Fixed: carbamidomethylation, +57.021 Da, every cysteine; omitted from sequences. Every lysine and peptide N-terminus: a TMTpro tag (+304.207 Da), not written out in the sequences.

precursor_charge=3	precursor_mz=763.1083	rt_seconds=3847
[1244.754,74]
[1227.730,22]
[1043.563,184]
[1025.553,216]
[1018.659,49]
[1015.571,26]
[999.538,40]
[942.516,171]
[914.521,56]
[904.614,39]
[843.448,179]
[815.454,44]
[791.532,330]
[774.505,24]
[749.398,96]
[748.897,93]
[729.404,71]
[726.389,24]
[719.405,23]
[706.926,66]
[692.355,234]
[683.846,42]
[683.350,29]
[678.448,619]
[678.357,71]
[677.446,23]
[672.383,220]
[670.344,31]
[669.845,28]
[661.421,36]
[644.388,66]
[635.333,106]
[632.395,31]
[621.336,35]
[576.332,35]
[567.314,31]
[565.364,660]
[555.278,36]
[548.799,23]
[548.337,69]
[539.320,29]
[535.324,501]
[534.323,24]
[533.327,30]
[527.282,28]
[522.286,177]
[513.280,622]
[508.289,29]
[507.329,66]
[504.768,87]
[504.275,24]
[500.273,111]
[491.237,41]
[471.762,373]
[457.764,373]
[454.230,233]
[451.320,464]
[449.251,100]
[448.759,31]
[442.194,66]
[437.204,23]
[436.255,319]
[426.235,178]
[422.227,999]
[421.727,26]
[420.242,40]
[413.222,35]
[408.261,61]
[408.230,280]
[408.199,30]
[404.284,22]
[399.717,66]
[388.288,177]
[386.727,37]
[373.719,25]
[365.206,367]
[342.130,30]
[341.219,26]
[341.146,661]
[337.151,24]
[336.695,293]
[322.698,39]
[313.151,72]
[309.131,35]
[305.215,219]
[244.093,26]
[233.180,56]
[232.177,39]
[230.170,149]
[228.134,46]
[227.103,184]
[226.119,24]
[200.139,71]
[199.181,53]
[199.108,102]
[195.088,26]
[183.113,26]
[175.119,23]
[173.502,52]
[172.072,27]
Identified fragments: 451.320 (y1 +K), 565.364 (y2 +N), 678.448 (y3 +L), 791.532 (y4 +I), 904.614 (y5 +I), 1018.659 (y6 +N), 1244.754 (y8 +PE), 539.320 (y12+++), 436.255 (b1 +M), 535.324 (b2 +V), 672.383 (b3 +H), 336.695 (b3++), 729.404 (b4 +G), 365.206 (b4++), 843.448 (b5 +N), 422.227 (b5++), 942.516 (b6 +V), 471.762 (b6++), 1043.563 (b7 +T), 522.286 (b7++), 635.333 (b9++ +PE), 692.355 (b10++ +N), 748.897 (b11++ +I), 548.337 (y2-NH3), 661.421 (y3-NH3), 774.505 (y4-NH3), 1227.730 (y8-NH3), 413.222 (b5-H2O++), 1025.553 (b7-H2O), 513.280 (b7-H2O++), 683.350 (b10-H2O++), 683.846 (b10-NH3++), 408.261 (a1), 507.329 (a2), 644.388 (a3), 815.454 (a5), 914.521 (a6), 1015.571 (a7), 172.072 (GN internal), 195.088 (HG internal), 199.108 (TP internal), 200.139 (NI-CO internal), 227.103 (PE internal), 228.134 (NI internal), 244.093 (EN internal), 309.131 (HGN internal), 341.146 (PEN internal), 341.219 (NII internal), 408.199 (VHGN internal), 442.194 (TPEN internal), 454.230 (PENI internal), 567.314 (PENII internal), 305.215 (whole tag), 749.398 (b11++ M+1)
What it could be:
#1 MVHGNVTPENIILNK 0.99
Modifications: only the fixed ones
Formula: C89[13C]14H173N23[15N]4O28S
Precursor error: +0.7 ppm
Matched intensity: 78%
Cleavages seen: 13 of 14
Observed mass: 2286.303 Da

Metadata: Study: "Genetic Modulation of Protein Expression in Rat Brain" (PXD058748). Biological source: Rattus norvegicus. Sample conditions: material: whole brain. Proteolytic enzyme: trypsin. Instrument and fragmentation method: Orbitrap Fusion, HCD.